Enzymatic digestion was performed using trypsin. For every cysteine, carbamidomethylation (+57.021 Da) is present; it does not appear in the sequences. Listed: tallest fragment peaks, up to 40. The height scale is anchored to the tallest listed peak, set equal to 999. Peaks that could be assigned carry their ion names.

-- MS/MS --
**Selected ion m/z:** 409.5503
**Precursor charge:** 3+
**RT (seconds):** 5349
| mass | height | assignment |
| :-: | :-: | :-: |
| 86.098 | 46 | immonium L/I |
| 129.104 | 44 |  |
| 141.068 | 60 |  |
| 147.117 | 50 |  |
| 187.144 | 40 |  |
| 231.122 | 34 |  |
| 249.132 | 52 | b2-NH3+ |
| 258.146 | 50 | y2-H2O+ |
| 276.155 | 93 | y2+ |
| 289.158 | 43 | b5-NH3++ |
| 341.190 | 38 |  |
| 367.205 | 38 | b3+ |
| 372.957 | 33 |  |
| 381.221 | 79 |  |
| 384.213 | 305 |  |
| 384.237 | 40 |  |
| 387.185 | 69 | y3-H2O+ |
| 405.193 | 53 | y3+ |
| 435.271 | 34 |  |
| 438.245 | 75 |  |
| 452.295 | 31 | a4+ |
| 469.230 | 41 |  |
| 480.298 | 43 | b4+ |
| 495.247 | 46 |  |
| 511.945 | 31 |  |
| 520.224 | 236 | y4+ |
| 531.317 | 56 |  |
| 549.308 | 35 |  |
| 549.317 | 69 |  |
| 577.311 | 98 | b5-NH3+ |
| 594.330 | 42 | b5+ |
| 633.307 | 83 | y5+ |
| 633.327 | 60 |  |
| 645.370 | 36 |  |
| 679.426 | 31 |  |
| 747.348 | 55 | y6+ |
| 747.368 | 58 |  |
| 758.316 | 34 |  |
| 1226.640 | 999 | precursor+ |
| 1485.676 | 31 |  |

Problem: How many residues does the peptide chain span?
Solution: It contains 10 residues.

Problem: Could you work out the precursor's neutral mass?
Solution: That works out to 1225.629 Da: (m/z − 1.00728) × 3.

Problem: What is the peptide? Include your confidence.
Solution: KHTLNLDEEK (prob. 0.99)

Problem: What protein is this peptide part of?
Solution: Oligoendopeptidase F, plasmid (pepF1, A0AAD1DBB7, Helicobacter pylori), residues 134 to 143; number of other genes with the same peptide: 37.

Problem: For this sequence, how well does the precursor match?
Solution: Calculated m/z 409.5507 implies an error of -1.0 ppm.